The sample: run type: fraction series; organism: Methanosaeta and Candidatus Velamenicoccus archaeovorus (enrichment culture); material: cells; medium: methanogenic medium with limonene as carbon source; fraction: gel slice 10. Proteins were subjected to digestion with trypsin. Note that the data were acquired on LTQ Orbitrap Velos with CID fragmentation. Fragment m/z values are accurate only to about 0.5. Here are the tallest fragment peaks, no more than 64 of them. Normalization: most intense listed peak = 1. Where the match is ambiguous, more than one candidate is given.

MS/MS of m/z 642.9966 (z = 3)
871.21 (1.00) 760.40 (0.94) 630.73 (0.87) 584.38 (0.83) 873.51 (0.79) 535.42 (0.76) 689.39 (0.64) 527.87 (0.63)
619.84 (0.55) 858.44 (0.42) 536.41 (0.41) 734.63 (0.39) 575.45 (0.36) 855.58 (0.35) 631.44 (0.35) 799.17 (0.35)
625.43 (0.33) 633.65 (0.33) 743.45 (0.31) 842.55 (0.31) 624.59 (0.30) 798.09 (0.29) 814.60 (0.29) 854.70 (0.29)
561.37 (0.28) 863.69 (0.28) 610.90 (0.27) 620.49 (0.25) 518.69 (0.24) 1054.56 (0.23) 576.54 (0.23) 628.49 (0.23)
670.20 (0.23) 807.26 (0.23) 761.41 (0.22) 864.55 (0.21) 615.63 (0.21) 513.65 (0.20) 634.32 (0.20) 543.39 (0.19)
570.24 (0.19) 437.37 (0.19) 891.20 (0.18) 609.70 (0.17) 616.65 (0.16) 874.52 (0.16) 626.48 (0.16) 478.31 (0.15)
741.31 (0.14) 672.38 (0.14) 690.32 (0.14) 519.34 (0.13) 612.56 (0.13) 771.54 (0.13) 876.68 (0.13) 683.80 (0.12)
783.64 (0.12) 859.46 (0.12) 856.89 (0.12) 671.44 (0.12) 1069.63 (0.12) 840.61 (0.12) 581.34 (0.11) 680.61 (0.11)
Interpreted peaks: y5 (561.37) | y6 +Q (689.39) | y7 +A (760.40) | y8 +L (873.51) | y10 +PV (1069.63) | y10²⁺ (535.42) | y12²⁺ +RL (670.20) | y13²⁺ +E (734.63) | y14²⁺ +E (799.17) | y15²⁺ +S (842.55) | y16²⁺ +G (871.21) | b8 (858.44) | b10 +PV (1054.56) | b10²⁺ (527.87) | b11²⁺ +L (584.38) | b12²⁺ +A (619.84) | b13²⁺ +Q (683.80) | b14²⁺ +D (741.31) | b15²⁺ +L (798.09) | b16²⁺ +D (855.58) | b17²⁺ +A (891.20) | y6-NH3 (672.38) | y6 isotope (690.32) | y7 isotope (761.41) | b8 isotope (859.46) | y8 isotope (874.52)
Peptide: ADGSEERLPVLAQDLDAK
Confidence in the match: 0.99
Precursor mass error: -0.8 ppm
Neutral mass: 1925.968 Da
Order not fixed by the main ion series: A1-D2, R7-L8, P9-V10